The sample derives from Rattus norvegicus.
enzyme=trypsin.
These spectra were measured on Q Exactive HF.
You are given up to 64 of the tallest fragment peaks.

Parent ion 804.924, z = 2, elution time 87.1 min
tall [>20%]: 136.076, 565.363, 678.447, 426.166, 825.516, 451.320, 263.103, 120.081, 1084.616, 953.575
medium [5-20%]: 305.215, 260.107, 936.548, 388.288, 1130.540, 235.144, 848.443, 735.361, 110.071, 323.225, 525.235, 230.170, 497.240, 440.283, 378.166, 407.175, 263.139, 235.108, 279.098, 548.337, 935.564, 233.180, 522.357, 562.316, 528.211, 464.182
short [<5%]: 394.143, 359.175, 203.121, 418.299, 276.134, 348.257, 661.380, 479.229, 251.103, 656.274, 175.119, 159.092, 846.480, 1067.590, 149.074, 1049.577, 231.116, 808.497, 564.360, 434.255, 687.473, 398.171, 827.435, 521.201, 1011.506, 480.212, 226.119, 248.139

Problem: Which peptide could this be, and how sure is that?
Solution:
  FDYVMQFLNK(tmtpro) 99%

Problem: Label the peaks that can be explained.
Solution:
y1 +K(tmtpro) 451.320
y2 +N 565.363
y3 +L 678.447
y4 +F 825.516
y5 +Q 953.575
y6 +M 1084.616
b2 +FD 263.103
b3 +Y 426.166
b4 +V 525.235
b5 +M 656.274
y2-NH3 548.337
y4-NH3 808.497
y5-NH3 936.548
y6-NH3 1067.590
a2 235.108
a3 398.171
a4 497.240
int. VM-CO 203.121
int. VM 231.116
int. YV-CO 235.144
int. QF-CO 248.139
int. DY-CO 251.103
int. MQ 260.107
int. YV 263.139
int. QF 276.134
int. DY 279.098
int. VMQ 359.175
int. DYV 378.166
int. MQF 407.175
imm. F 120.081
imm. Y 136.076
cleaved tag 305.215

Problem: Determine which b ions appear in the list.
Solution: b2, b3, b4 and b5.

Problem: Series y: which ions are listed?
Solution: y1, y2, y3, y4, y5 and y6.

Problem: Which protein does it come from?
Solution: Glutaminase kidney isoform, mitochondrial (Gls, P13264), residues 360 to 369.

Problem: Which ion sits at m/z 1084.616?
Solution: m/z: 1084.616 | Ion: y6 | Description: the last 6 residues (MQFLNK), charge 1+